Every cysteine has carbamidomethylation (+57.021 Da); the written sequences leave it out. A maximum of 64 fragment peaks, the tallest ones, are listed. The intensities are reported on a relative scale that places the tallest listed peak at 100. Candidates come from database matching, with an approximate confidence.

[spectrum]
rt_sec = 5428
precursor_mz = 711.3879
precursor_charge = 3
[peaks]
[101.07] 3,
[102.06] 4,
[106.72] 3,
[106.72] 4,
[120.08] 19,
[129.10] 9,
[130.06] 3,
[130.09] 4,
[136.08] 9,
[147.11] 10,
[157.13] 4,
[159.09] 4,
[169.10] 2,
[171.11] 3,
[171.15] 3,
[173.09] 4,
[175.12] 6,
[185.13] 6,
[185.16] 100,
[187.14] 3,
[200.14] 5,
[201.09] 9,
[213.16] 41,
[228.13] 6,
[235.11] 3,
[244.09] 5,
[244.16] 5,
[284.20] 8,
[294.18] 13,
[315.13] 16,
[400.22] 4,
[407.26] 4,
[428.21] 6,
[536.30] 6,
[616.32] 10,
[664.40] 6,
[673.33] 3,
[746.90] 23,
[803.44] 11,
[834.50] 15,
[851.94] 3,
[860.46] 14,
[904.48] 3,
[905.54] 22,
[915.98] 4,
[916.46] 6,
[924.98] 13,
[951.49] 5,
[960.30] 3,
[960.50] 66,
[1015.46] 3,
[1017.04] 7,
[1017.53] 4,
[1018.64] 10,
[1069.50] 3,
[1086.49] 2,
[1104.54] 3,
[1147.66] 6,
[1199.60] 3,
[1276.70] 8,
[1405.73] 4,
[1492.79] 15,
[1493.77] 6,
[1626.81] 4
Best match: VIAENLSEEEIAGLKEIFK (confidence 0.99)
Modifications: none; Formula: C96H158N22O32; Mass error: +0.3 ppm; Backbone bonds with an ion: 16 of 18; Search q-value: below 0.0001; Precursor neutral mass: 2131.142 Da
Ions assigned: {"102.06": "E immonium", "120.08": "F immonium", "129.10": "y1-H2O", "130.09": "y1-NH3", "147.11": "y1", "157.13": "internal-IA-CO", "171.11": "internal-GL", "173.09": "internal-AE-CO", "185.13": "internal-IA", "185.16": "a2", "200.14": "internal-NL-CO", "201.09": "internal-AE", "213.16": "b2", "228.13": "internal-NL", "244.09": "internal-EN", "284.20": "b3", "294.18": "y2", "315.13": "internal-AEN", "407.26": "y3", "428.21": "internal-IAEN", "536.30": "y4", "664.40": "y5", "746.90": "y13 2+", "803.44": "y14 2+", "834.50": "y7", "851.94": "y15-NH3 2+", "860.46": "y15 2+", "905.54": "y8", "915.98": "y16-H2O 2+", "916.46": "y16-NH3 2+", "924.98": "y16 2+", "951.49": "y17-H2O 2+", "960.50": "y17 2+", "1017.04": "y18 2+", "1018.64": "y9", "1147.66": "y10", "1276.70": "y11", "1492.79": "y13"}

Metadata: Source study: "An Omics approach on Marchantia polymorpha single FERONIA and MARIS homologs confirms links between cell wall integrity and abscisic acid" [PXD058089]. Material from Marchantia polymorpha was analysed. Experimental condition: run type: fraction series; material: thallus with rhizoids; pooled conditions: Tak-1, Tak-2, Mpfer-1, Mpmri-1; extract: strong cation exchange fractionation; fraction: SCX fraction 8. Enzymatic digestion was performed using trypsin. Fragmentation was carried out by HCD, with Q Exactive Plus as the instrument.